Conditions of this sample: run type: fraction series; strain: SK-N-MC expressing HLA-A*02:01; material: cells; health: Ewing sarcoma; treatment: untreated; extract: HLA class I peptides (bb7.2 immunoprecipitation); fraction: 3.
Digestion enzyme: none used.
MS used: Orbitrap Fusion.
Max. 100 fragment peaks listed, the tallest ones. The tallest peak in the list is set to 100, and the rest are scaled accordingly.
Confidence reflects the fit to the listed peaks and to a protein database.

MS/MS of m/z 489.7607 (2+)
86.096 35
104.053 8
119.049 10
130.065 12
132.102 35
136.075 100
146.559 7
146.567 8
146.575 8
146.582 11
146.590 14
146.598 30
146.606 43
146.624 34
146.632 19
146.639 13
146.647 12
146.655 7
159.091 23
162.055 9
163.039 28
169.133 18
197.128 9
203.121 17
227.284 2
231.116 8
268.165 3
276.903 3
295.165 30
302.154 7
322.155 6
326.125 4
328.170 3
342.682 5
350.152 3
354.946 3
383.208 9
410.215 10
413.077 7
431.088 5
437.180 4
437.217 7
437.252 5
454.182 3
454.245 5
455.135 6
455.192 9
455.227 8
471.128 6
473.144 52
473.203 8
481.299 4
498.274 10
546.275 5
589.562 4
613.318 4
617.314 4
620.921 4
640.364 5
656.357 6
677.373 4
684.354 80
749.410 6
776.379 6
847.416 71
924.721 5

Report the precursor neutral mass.
With 1.00728 as the proton mass, (m/z − 1.00728) × 2 = 977.507 Da.

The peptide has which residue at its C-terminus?
Leucine or isoleucine (L/I).

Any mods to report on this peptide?
Modifications to report: none.

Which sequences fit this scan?
MVAPVWYL (strong)

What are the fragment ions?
{"132.102": "y1", "295.165": "y2", "231.116": "b2", "302.154": "b3", "498.274": "b5", "684.354": "b6", "847.416": "b7", "203.121": "a2", "656.357": "a6", "169.133": "int PV-CO", "197.128": "int PV", "268.165": "int VAP", "322.155": "int WY-CO", "350.152": "int WY", "383.208": "int PVW", "454.245": "int APVW", "546.275": "int PVWY", "86.096": "immonium L/I", "104.053": "immonium M", "136.075": "immonium Y", "159.091": "immonium W"}

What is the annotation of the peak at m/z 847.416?
The m/z 847.416 peak is b7, meaning the first 7 residues (MVAPVWY), charge 1+.

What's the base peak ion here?
m/z 136.075: immonium Y, the immonium ion of tyrosine.